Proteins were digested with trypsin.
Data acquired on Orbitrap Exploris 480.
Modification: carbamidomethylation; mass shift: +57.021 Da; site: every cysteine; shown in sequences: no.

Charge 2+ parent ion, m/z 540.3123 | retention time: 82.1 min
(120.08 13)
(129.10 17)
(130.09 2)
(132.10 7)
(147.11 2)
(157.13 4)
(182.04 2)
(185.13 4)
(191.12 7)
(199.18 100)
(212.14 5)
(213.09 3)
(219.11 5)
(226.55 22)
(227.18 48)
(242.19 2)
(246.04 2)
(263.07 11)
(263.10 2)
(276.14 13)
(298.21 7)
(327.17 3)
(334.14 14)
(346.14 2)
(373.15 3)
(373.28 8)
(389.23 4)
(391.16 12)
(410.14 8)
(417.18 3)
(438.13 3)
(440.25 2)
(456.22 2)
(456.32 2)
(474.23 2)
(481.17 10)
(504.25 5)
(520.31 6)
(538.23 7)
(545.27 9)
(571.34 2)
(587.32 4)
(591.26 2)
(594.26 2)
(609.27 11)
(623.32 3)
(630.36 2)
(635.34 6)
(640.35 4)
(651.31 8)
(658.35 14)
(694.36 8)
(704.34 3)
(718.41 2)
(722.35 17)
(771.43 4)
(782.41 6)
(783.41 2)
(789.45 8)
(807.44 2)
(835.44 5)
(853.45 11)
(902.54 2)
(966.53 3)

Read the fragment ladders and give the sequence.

For the precursor at m/z 540.3123 in charge state 2+, the neutral mass is 1078.610 Da.

Stepping through the y ions from the C-terminus, beginning from water plus a proton (19.018):
y1 132.10: +113.08 = L/I
y3 373.28: +241.18 = possibly K + L/I
y4 520.31: +147.03 = M(+15.99)
y5 635.34: +115.03 = D
y6 782.41: +147.07 = F
y7 853.45: +71.04 = A
y8 966.53: +113.08 = L/I
From the final y ion to the whole peptide (MH+): 113.09 = L/I

For the b series, read from the N-terminus and start from a proton (1.007):
b2 227.18: +226.17 = a mass that would fit L/I + L/I
b3 298.21: +71.03 = A
b ion 835.44: +537.23 = residues left unassigned
The whole peptide (MH+ - H2O) lies 226.17 above the last b ion, matching a mass that would fit L/I + L/I

Across the two ladders, b 835.44 to the complement of y 373.28: 128.10 = K
Across the two ladders, b 835.44 to the complement of y 132.10: 113.08 = L/I

The peptide assignment is LLAFDM(ox)KIL, for which the calculated mass is 1078.610 Da. Note that the steps do not separate L from I.

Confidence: 0.99
Fragment ions: Imm-F 120.08; y1 132.10; internal-LA-CO 157.13; internal-LA 185.13; internal-AF-CO 191.12; a2 199.18; internal-AF 219.11; b2 227.18; internal-KI 242.19; internal-DM(ox) 263.07; internal-FD 263.10; internal-M(ox)K 276.14; b3 298.21; internal-AFD 334.14; y3 373.28; internal-DM(ox)K 391.16; internal-FDM(ox) 410.14; y4-CH4SO 456.32; internal-AFDM(ox) 481.17; internal-DM(ox)KI 504.25; y4 520.31; internal-FDM(ox)K 538.23; y5-CH4SO 571.34; y5 635.34; y6-CH4SO 718.41; b7-CH4SO 771.43; y6 782.41; y7-CH4SO 789.45; a7 807.44; b7 835.44; y7 853.45; y8-CH4SO 902.54; y8 966.53